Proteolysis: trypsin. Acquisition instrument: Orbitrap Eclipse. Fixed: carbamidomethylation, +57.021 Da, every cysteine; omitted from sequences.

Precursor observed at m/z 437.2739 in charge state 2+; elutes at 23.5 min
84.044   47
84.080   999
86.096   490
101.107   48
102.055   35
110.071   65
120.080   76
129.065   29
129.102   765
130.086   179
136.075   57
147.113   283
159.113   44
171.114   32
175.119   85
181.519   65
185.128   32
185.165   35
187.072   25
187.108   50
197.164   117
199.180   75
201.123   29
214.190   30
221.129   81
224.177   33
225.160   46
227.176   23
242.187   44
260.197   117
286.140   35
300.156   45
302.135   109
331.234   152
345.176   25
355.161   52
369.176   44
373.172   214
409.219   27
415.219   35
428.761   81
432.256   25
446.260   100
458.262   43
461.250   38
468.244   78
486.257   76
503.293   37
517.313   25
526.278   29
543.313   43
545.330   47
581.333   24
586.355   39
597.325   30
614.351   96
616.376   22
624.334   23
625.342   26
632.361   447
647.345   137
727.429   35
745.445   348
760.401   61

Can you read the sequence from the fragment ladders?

Precursor: m/z 437.2739; charge: 2+; neutral mass: 872.533 Da.

y series, reading in from the C-terminus, initial value water plus a proton (19.018):
y1 147.113: +128.095 = K
y2 260.197: +113.084 = L/I
y3 331.234: +71.037 = A
y4 446.260: +115.026 = D
y5 545.330: +99.070 = V
y6 632.361: +87.031 = S
y7 745.445: +113.084 = L/I
Delta mass, final y ion to intact peptide (MH+): 128.10 = K

b series (read from the N-terminus; start 1.007, a proton):
b2 242.187: +241.180 = a gap consistent with K + L/I
b ion 543.313: +301.126 = a gap consistent with D + W
b ion 614.351: +71.038 = A
b ion 727.429: +113.078 = L/I
Gap from the last b ion to MH+ - H2O: 128.10 = K

The peptide that matches is KLSVDALK, with a calculated mass of 872.533 Da. The ladders do not distinguish L from I.

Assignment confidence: near certain, 99%
Fragment assignments: 84.080 [immonium K-NH3], 86.096 [immonium L/I], 101.107 [a1+], 129.102 [y1-H2O+], 130.086 [y1-NH3+], 147.113 [y1+], 159.113 [internal SV-CO], 185.128 [internal AL], 187.072 [internal DA], 187.108 [internal SV], 201.123 [internal LS], 214.190 [a2+], 224.177 [b2-H2O+], 225.160 [b2-NH3+], 242.187 [b2+], 260.197 [y2+], 286.140 [internal VDA], 300.156 [internal DAL], 302.135 [internal SVD], 331.234 [y3+], 373.172 [internal SVDA], 415.219 [internal LSVD], 428.761 [precursor-NH3++], 446.260 [y4+], 543.313 [b5+], 545.330 [y5+], 586.355 [a6+], 597.325 [b6-NH3+], 614.351 [b6+], 632.361 [y6+], 727.429 [b7+], 745.445 [y7+]